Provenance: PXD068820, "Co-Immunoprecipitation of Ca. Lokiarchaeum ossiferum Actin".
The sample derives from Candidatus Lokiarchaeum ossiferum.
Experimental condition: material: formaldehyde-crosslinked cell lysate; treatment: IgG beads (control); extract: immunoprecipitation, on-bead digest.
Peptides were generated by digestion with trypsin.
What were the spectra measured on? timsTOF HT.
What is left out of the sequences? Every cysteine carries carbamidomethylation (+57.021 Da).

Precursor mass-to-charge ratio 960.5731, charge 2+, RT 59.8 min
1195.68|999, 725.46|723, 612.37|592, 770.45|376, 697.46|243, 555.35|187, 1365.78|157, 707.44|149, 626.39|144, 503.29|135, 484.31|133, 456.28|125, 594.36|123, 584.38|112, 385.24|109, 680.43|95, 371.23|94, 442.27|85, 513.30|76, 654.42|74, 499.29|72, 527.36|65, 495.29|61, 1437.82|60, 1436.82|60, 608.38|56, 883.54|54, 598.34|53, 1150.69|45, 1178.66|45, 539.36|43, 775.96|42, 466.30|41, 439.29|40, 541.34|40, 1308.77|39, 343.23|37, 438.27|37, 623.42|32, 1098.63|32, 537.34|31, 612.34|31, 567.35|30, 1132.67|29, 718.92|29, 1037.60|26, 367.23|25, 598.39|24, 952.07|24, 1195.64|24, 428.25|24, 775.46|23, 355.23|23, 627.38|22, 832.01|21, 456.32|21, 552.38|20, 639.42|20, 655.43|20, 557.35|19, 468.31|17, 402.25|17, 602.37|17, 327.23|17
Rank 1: VSALLAGIPNTIPAVTINR (prob. 99%)
Modifications: none
Formula: C86H150N24O25
Intensity explained: 80%
Protein: 3-ketoacyl-CoA thiolase (NEF87_001581, A0ABY6HP46)
Residues: 137-155
Assigned peaks: 1195.68 (y11) | 725.46 (b8) | 612.37 (b7) | 770.45 (y7) | 697.46 (a8) | 555.35 (b6) | 1365.78 (y13) | 707.44 (b8-H2O) | 503.29 (y4) | 484.31 (b5) | 594.36 (b7-H2O) | 584.38 (a7) | 385.24 (internal-SALL) | 371.23 (b4) | 527.36 (a6) | 1437.82 (y14 isotope) | 1436.82 (y14) | 883.54 (y8) | 598.34 (y11 2+) | 1150.69 (b12) | 1178.66 (y11-NH3) | 775.96 (y15 2+ isotope) | 466.30 (b5-H2O) | 1308.77 (y12) | 343.23 (a4) | 1098.63 (y10) | 537.34 (b6-H2O) | 1132.67 (b12-H2O) | 718.92 (y14 2+) | 1037.60 (b11) | 952.07 (parent-NH3 2+) | 428.25 (internal-VTIN) | 775.46 (y15 2+) | 832.01 (y16 2+) | 456.32 (a5) | 402.25 (y3) | 602.37 (y5)